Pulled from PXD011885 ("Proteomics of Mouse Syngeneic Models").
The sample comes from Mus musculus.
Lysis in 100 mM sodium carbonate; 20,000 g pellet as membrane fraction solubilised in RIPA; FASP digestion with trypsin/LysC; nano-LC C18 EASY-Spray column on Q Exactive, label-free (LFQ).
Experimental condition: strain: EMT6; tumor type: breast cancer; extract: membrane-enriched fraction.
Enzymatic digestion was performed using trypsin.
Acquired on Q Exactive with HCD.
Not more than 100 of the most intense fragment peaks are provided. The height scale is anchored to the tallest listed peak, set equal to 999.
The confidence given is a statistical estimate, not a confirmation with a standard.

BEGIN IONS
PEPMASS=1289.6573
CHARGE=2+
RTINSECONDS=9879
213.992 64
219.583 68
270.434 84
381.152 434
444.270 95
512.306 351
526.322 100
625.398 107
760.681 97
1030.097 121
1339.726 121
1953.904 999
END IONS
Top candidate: LDLVAIPDFEAGAMENWGLLTFR
Match confidence: 0.60
Precursor neutral mass: 2577.300 Da
Annotated peaks: b5 (512.306) | b6 (625.398) | y17 (1953.904)